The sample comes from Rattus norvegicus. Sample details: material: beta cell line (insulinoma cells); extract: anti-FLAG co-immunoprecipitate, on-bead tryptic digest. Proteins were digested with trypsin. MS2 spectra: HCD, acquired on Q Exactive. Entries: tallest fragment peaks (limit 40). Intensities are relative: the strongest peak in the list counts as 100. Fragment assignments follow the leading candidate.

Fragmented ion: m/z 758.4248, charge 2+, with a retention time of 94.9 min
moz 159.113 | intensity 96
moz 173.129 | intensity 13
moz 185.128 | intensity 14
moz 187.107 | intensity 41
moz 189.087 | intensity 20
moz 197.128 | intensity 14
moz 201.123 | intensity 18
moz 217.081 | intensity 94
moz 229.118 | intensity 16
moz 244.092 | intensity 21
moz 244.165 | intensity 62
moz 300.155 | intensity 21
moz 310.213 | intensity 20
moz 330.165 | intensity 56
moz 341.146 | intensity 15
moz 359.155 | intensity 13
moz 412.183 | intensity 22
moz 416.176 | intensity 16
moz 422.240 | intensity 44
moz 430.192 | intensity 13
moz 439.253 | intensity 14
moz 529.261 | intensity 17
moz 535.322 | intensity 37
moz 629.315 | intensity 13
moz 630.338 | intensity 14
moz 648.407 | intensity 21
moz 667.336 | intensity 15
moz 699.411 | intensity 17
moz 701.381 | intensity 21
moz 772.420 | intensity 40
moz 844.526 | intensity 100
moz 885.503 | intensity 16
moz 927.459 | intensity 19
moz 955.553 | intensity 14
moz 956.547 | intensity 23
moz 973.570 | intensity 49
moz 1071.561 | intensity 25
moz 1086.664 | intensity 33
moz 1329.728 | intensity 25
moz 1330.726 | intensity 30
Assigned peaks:
m/z 159.113: a2
m/z 185.128: internal AI
m/z 187.107: b2
m/z 197.128: internal PV
m/z 244.092: internal GN(deam)A
m/z 300.155: internal N(deam)AI
m/z 310.213: internal PVI
m/z 341.146: b4-H2O
m/z 359.155: b4
m/z 412.183: b5-H2O
m/z 422.240: y3
m/z 430.192: b5
m/z 439.253: internal IEPV
m/z 535.322: y4
m/z 648.407: y5
m/z 844.526: y7
m/z 955.553: y8-H2O
m/z 956.547: y8-NH3
m/z 973.570: y8
m/z 1329.728: y12
m/z 1330.726: y12 13C
Plausible peptides: {"SVGN(deam)AIEPVILFQK": 0.98}
Monoisotopic mass: 1514.8344 Da
Error: +0.4 ppm
Explained intensity: 55%
Species: Rattus norvegicus
Observed mass: 1514.835 Da
Residues whose order the peaks leave open: S1-V2, G3-N4, P8-V9, F12-K14